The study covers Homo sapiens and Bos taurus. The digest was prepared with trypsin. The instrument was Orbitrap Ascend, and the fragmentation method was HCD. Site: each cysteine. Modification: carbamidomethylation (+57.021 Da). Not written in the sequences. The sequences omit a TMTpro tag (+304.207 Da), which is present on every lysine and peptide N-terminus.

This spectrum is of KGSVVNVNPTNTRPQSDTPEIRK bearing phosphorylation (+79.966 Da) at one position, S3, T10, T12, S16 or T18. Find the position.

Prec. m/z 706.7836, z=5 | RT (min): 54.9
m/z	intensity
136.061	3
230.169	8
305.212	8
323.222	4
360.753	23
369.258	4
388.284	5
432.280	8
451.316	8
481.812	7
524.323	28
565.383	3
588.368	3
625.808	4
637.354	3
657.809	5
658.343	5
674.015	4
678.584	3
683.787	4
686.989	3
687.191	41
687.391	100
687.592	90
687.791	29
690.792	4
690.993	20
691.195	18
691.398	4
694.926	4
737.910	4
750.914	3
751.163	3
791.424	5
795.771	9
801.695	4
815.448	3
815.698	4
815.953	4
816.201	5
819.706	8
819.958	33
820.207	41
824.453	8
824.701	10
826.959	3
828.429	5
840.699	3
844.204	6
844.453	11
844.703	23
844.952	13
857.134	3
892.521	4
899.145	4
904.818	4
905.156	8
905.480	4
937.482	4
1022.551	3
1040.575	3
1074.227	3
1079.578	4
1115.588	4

The evidence from y20^3+ at 857.134, y15^2+ at 1022.551 and y16^2+ at 1079.578 fits S3 and not T10. Compatible with y20^3+ at 857.134, y15^2+ at 1022.551 and y16^2+ at 1079.578: S3. Not compatible: T12. Looking at y10^2+ at 737.910, y11^2+ at 815.953 and y16^2+ at 1079.578, the match is with S3, not with S16. The modification is placed on S3, which gives KGS[+79.9663]VVNVNPTNTRPQSDTPEIRK.

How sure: firm, 99%
Peaks accounted for:
m/z 687.39: prec-98^5+ isotope
m/z 687.59: prec-98^5+ 2nd isotope
m/z 687.19: prec-98^5+
m/z 687.79: prec-98^5+ 3rd isotope
m/z 524.32: y6^2+
m/z 360.75: y3^2+
m/z 451.32: y1
m/z 432.28: b3-98^2+
m/z 305.21: whole tag
m/z 481.81: b4-98^2+
m/z 828.43: b17^3+
m/z 937.48: b20^3+
m/z 737.91: y10^2+
m/z 815.95: y11^2+
m/z 1079.58: y16^2+
m/z 694.93: b8-98^2+
m/z 369.26: b1^2+
m/z 1022.55: y15^2+
m/z 857.13: y20^3+
m/z 588.37: b6-98^2+
m/z 637.35: b6^2+